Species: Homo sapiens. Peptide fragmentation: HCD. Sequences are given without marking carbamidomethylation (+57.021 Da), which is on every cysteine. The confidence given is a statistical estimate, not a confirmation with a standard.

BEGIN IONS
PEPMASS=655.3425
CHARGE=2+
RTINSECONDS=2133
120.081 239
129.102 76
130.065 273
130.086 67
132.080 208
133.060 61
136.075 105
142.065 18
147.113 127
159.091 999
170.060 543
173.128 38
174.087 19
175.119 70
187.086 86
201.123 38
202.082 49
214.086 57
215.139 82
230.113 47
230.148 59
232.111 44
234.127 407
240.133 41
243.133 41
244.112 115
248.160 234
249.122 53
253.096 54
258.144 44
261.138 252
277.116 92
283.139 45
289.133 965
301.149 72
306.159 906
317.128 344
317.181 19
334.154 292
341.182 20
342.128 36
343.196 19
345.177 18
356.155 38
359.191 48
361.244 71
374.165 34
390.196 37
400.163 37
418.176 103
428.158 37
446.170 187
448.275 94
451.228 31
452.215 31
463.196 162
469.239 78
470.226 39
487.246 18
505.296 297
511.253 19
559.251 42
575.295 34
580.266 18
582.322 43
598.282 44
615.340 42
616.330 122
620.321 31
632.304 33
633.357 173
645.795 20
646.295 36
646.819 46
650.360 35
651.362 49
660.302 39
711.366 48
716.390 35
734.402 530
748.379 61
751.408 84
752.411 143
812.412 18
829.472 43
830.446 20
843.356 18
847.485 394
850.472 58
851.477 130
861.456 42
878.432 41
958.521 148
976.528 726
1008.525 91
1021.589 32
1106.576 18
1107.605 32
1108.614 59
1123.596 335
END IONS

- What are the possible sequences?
  WFELTQGSITK [99%]

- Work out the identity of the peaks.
  159.091 -> imm W, 306.159 -> a_2, 976.528 -> y_9, 734.402 -> y_7, 847.485 -> y_8, 1123.596 -> y_10, 505.296 -> y_5, 334.154 -> b_2, 120.081 -> imm F, 248.160 -> y_2, 633.357 -> y_6, 463.196 -> b_3, 958.521 -> y_9-H2O, 147.113 -> y_1, 616.330 -> y_6-NH3, 448.275 -> y_4, 277.116 -> internal FE, 215.139 -> internal LT, 129.102 -> y_1-H2O, 361.244 -> y_3, 130.086 -> y_1-NH3, 230.148 -> y_2-H2O, 249.122 -> internal FE-CO, 359.191 -> y_7-NH3++, 230.113 -> internal TQ, 258.144 -> internal GSI, 829.472 -> y_8-H2O, 615.340 -> y_6-H2O, 243.133 -> internal EL, 240.133 -> internal GSI-H2O, 173.128 -> internal SI-CO, 201.123 -> internal SI, 716.390 -> y_7-H2O, 374.165 -> internal TQGS, 317.181 -> y_6++, 343.196 -> internal LTQ, 1106.576 -> y_10-NH3

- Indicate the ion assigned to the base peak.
  The ion at m/z 159.091 is imm W, corresponding to the immonium ion of tryptophan.

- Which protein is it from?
  Multimerin-2 (MMRN2, Q9H8L6), residues 923 to 933.

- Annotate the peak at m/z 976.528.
  The peak at m/z 976.528 comes from y_9, that is, the last 9 residues (ELTQGSITK), charge 1+.

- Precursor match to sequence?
  The deviation from the calculated m/z of 655.3430 is -0.7 ppm.